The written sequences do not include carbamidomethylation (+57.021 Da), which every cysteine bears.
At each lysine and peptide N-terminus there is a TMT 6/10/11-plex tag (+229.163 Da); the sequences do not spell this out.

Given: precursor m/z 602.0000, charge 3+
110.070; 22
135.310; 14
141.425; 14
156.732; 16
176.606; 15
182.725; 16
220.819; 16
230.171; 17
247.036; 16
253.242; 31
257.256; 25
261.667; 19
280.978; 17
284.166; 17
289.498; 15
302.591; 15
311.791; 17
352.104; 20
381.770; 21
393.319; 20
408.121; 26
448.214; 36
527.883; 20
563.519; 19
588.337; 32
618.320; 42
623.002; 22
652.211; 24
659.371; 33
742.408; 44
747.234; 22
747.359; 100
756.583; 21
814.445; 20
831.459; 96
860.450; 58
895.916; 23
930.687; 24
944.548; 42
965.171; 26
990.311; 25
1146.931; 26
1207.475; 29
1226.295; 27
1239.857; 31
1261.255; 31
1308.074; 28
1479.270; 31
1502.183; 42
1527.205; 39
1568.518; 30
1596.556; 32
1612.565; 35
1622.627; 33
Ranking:
1. MINATALIEGLSGER 0.99
PTMs: only the fixed ones
Chemical formula: C74[13C]4H135N20[15N]O25S
Monoisotopic mass: 1802.9763 Da
Intensity explained: 34%
Bonds covered: 7 of 14
Observed mass: 1802.978 Da
Peaks accounted for:
- y4, 448.214
- y6, 618.320
- y7, 747.359
- y8, 860.450
- b3, 588.337
- b4, 659.371
- b6, 831.459
- b7, 944.548
- b5-H2O, 742.408
- b6-NH3, 814.445
- intact tag, 230.171

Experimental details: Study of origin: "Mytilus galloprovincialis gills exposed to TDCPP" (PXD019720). Organism of origin: Mytilus galloprovincialis. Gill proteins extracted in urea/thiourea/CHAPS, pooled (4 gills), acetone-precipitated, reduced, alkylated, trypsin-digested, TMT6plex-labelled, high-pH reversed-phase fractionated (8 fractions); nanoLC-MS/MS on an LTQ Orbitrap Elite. Conditions of this sample: run type: fraction series; material: gills; mixed conditions: control, solvent control (acetone) and TDCPP 10 µg/L at 7 and 28 days; extract: high pH reversed-phase peptide fraction; fraction: fraction 6. Digestion: trypsin. The mass spectrometer used for acquisition was LTQ Orbitrap Elite.